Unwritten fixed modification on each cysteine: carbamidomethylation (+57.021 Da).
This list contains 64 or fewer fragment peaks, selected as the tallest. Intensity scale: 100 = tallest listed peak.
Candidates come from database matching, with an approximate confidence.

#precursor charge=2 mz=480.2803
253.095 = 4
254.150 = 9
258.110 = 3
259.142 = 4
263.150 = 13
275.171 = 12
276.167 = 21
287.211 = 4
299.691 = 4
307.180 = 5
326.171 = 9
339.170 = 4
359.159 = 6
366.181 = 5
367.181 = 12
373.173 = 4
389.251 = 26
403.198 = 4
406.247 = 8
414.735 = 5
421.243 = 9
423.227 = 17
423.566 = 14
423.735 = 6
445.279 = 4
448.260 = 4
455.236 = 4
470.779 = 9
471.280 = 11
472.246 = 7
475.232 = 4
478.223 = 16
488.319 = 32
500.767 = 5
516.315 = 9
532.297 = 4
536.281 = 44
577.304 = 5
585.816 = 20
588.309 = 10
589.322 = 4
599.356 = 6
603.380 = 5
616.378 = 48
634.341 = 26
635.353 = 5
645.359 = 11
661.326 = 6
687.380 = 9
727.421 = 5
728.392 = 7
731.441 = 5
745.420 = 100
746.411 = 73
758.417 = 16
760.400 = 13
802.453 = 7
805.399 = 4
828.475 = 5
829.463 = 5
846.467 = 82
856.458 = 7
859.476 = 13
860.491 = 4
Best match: ITEQVITR 0.99
Mods: none; Precursor mass error: +1.4 ppm; Cleavages seen: 6 of 7; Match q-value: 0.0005; From protein: ATP-dependent Clp protease ATP-binding subunit ClpX (clpX, Q1D541); Species: Myxococcus xanthus; Observed mass: 958.546 Da
Peak assignments: 276.17 y(2), 389.25 y(3), 488.32 y(4), 616.38 y(5), 745.42 y(6), 846.47 y(7), 423.74 y(7)(2+), 259.14 y(2)-17, 599.36 y(5)-17, 299.69 y(5)-18(2+), 728.39 y(6)-17, 414.74 y(7)-18(2+), 326.17 b(3)-18, 471.28 precursor-18(2+), 258.11 EQ internal, 359.16 TEQ internal

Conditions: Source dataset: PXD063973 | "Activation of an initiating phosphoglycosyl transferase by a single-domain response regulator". Sample species: Myxococcus xanthus DK 1622. Recorded for this sample: strain: DK1622 background; material: cells. The digest was prepared with trypsin. Acquired on Orbitrap Exploris 480 with HCD.